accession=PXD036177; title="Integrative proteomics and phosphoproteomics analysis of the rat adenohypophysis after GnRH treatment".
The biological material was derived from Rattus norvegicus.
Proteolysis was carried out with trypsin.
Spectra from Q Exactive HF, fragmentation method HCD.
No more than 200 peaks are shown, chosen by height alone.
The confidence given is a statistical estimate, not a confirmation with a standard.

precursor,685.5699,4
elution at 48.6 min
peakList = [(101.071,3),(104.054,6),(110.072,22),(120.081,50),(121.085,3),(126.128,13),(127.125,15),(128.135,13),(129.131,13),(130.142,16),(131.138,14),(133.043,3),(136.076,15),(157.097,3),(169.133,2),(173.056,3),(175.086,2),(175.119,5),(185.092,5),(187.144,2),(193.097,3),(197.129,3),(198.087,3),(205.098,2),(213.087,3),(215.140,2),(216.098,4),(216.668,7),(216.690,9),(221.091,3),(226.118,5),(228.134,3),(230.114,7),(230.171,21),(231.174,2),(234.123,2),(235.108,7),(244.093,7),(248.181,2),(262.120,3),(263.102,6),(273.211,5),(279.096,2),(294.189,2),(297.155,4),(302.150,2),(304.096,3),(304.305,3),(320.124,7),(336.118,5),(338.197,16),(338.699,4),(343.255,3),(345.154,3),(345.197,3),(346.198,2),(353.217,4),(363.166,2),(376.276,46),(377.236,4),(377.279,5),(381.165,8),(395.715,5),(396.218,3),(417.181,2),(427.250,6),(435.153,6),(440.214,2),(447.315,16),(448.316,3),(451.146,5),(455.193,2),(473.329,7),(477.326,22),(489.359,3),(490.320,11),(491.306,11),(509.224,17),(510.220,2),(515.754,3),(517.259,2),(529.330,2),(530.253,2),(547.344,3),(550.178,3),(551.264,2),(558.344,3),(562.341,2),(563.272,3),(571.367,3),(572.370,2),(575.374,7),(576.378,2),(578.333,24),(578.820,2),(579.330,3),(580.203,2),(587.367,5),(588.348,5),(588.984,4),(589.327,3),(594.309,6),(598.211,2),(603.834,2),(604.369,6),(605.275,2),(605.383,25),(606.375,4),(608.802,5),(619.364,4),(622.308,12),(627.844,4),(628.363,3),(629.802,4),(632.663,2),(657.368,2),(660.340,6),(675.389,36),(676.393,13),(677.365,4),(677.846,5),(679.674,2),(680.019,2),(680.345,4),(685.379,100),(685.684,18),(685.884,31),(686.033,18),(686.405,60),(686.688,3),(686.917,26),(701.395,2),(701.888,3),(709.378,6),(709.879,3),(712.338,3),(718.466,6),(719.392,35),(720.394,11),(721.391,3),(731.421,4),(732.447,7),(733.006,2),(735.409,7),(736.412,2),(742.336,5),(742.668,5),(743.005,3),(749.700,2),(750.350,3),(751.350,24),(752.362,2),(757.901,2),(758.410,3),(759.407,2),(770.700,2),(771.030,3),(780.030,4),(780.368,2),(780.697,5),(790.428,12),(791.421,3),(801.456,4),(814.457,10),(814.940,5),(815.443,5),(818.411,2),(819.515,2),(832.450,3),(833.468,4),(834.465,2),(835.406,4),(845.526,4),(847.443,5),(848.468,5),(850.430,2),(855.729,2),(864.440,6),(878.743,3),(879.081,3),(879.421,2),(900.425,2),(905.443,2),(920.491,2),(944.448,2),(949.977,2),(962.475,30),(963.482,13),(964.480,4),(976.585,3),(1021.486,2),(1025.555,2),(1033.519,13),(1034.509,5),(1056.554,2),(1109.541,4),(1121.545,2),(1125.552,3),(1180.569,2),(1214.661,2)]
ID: (tmt)-FIGGDAGDAFDGYDFGDDPSDK(tmt)
Conf.: almost certain, 99%
Mods: a TMT 6/10/11-plex tag on the N-terminus and a TMT 6/10/11-plex tag on K22; Elemental formula: C116[13C]8H173N25[15N]2O43; Monoisotopic mass: 2738.2390 Da; Precursor mass error: +4.2 ppm; Bonds covered: 17 of 21; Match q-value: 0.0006; From protein: Fibrinogen gamma chain (Fgg, P02680); Residues: 307-328; Measured neutral mass: 2738.250 Da; Termini: one end was not made by the enzyme; Order taken from the database: D11-D14, F15-G16
Matched peaks: {"120.08": "immonium F", "121.09": "immonium F iso1", "126.13": "reporter", "127.13": "reporter", "128.14": "reporter", "129.13": "reporter", "130.14": "reporter", "131.14": "reporter", "136.08": "immonium Y", "228.13": "int(IGG)", "230.17": "tag ion", "231.17": "tag ion iso1", "244.09": "int(GDA)", "320.12": "int(FDG)", "336.12": "int(DGY)", "338.20": "y4++", "338.70": "y4++ iso1", "376.28": "y1", "377.24": "b1", "377.28": "y1 iso1", "395.72": "y5++", "396.22": "y5++ iso1", "435.15": "int(DFGD)", "451.15": "int(DGYD)", "490.32": "b2", "491.31": "y2", "529.33": "b3-H2O", "547.34": "b3", "578.33": "y3", "604.37": "b4", "657.37": "y4-H2O", "675.39": "y4", "676.39": "y4 iso1", "701.40": "b5-H2O", "719.39": "b5", "720.39": "b5 iso1", "721.39": "b5 iso2", "790.43": "b6", "847.44": "b7", "905.44": "y6", "944.45": "y7-H2O", "962.48": "b8", "963.48": "b8 iso1", "964.48": "b8 iso2", "1033.52": "b9", "1109.54": "y8", "1180.57": "b10"}